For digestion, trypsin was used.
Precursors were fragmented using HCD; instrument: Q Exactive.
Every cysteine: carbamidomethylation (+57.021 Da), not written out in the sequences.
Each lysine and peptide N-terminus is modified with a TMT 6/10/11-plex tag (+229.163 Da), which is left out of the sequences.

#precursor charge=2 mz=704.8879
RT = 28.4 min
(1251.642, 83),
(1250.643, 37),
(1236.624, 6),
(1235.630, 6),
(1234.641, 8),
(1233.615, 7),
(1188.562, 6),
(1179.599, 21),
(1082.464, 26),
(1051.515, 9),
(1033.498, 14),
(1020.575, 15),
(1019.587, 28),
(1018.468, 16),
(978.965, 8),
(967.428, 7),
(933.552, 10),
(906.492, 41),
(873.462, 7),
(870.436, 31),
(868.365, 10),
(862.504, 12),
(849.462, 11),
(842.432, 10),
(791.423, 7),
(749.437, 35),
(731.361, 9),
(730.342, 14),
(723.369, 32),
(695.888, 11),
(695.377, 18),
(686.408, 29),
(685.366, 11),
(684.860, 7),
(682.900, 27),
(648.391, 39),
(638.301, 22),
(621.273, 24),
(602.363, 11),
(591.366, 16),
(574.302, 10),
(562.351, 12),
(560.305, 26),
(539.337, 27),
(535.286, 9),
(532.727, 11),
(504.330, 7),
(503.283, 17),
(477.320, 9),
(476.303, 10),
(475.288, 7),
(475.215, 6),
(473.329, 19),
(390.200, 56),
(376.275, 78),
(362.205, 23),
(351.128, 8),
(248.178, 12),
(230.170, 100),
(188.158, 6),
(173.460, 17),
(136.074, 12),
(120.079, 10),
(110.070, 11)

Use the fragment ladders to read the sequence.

A precursor at m/z 704.8879 with charge 2+ means a neutral mass of 1407.761 Da.

We read the y series from the C-terminus, starting from water plus a proton (19.018):
y1 376.275: +357.257 = K(+229.16)
y2 539.337: +163.062 = Y
y3 686.408: +147.071 = F
y4 849.462: +163.054 = Y
y5 906.492: +57.030 = G
Spacing between the final y ion and MH+: 502.28 = tentatively C(+57.02) + L/I, or S + W, after taking off the terminal +229.16, order unknown

b series, reading in from the N-terminus, initial value a proton (1.007):
b1 390.200: +389.193 = C(+57.02) with the terminal +229.16
b2 503.283: +113.083 = L/I
b3 560.305: +57.022 = G
b4 723.369: +163.064 = Y
b5 870.436: +147.067 = F
b6 1033.498: +163.062 = Y
Interval from the last b ion to the full peptide (MH+ less H2O): 357.26 = K(+229.16)

The peptide assignment is CLGYFYK, for which the calculated mass is 1407.763 Da. The mass differences alone cannot distinguish L from I.

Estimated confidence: 99%
Ions assigned: Imm-F = 120.08, Imm-Y = 136.07, tag ion = 230.17, a1 = 362.21, y1 = 376.28, b1 = 390.20, a2 = 475.29, b2 = 503.28, y2 = 539.34, b3 = 560.31, y3 = 686.41, a4 = 695.38, b4 = 723.37, y4 = 849.46, b5 = 870.44, y5 = 906.49, b6 = 1033.50
Further peaks fit a co-eluting peptide: M[Oxidation]DEWGVDVALTGSQK (3+), giving y2 = 504.33, y3 = 591.37, b3 = 621.27, y5 = 749.44, y7 = 933.55